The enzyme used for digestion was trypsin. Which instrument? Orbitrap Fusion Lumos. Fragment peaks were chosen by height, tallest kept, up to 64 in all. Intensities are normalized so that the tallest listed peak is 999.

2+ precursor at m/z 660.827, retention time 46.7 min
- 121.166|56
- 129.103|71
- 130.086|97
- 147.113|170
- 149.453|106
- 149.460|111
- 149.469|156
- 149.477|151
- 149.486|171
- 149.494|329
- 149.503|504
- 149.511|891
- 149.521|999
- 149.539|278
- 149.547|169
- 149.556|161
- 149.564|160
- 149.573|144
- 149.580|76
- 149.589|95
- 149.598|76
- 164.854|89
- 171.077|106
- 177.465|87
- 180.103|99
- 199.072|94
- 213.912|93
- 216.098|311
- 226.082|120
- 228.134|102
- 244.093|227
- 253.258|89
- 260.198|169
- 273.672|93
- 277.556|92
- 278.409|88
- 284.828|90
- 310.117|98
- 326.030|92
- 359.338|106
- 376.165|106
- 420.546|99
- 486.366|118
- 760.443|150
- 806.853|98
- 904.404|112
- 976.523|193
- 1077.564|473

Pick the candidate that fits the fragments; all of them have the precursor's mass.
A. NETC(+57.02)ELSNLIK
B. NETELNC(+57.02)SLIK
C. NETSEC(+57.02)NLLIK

NETSEC(+57.02)NLLIK, choice C.

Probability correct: 99%
Peak annotations: {"129.10": "y1-H2O", "130.09": "y1-NH3", "147.11": "y1", "216.10": "a2", "226.08": "b2-H2O", "244.09": "b2", "260.20": "y2", "486.37": "y4", "760.44": "y6", "976.52": "y8", "1077.56": "y9"}